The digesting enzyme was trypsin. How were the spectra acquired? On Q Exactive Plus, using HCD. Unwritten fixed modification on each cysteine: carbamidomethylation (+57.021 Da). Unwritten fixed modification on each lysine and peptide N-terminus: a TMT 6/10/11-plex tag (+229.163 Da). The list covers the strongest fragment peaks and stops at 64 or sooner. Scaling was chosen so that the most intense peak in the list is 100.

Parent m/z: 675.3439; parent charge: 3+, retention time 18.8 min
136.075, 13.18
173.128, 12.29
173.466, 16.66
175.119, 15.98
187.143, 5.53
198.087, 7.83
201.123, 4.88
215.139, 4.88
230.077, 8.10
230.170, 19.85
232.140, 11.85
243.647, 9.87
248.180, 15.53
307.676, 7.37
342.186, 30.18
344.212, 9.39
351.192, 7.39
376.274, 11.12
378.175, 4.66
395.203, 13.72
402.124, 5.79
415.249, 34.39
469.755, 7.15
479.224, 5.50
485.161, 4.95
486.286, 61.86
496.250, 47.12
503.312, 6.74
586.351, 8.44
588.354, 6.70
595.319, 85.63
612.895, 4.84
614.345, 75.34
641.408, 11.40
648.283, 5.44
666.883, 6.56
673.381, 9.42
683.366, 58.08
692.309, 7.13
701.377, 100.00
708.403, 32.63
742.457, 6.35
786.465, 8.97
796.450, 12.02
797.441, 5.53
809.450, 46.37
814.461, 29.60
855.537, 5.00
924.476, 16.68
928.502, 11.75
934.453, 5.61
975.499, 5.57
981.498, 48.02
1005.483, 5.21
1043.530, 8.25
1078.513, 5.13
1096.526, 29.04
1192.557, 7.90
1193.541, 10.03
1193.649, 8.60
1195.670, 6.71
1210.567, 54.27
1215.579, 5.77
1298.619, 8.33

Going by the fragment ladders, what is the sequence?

The neutral mass is 2023.010 Da for the 3+ precursor at m/z 675.3439.

y series | from C-terminus | start H2O + H+ (19.018):
y1 175.119: +156.101 = R
y2 232.140: +57.021 = G
y3 395.203: +163.063 = Y
y4 496.250: +101.047 = T
y5 595.319: +99.069 = V
y6 708.403: +113.084 = L/I
y7 809.450: +101.047 = T
y8 924.476: +115.026 = D
y9 981.498: +57.022 = G
y10 1096.526: +115.028 = D
y11 1210.567: +114.041 = N
From the final y ion to the full peptide (MH+): 813.45 = residues not identified by this step

For the b series, read from the N-terminus and start from a proton (1.007):
b1 344.212: +343.205 = N with the terminal +229.16
b2 415.249: +71.037 = A
b3 486.286: +71.037 = A
b4 614.345: +128.059 = Q
b5 701.377: +87.032 = S
b6 814.461: +113.084 = L/I
b7 928.502: +114.041 = N
b8 1043.530: +115.028 = D
b10 1215.579: +172.049 = a gap (could be D + G, in either order)

For the matched peptide, NAAQSINDGDTIVTYGR, the calculated mass is 2023.017 Da. Caveat: nothing in these steps tells L from I.

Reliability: 99%
Explained peaks: 136.075 (immonium Y), 173.128 (int(SI-CO)), 175.119 (y(1)), 187.143 (int(TI-CO)), 201.123 (int(SI)), 215.139 (int(TI)), 230.077 (int(ND)), 230.170 (cleaved tag), 232.140 (y(2)), 344.212 (b(1)), 378.175 (y(3)-NH3), 395.203 (y(3)), 402.124 (int(NDGD)), 415.249 (b(2)), 479.224 (y(4)-NH3), 486.286 (b(3)), 496.250 (y(4)), 586.351 (a(4)), 595.319 (y(5)), 614.345 (b(4)), 673.381 (a(5)), 683.366 (b(5)-H2O), 701.377 (b(5)), 708.403 (y(6)), 786.465 (a(6)), 796.450 (b(6)-H2O), 797.441 (b(6)-NH3), 809.450 (y(7)), 814.461 (b(6)), 924.476 (y(8)), 928.502 (b(7)), 981.498 (y(9)), 1043.530 (b(8)), 1078.513 (y(10)-H2O), 1096.526 (y(10)), 1192.557 (y(11)-H2O), 1193.541 (y(11)-NH3), 1210.567 (y(11)), 1215.579 (b(10)), 1298.619 (b(11)-H2O)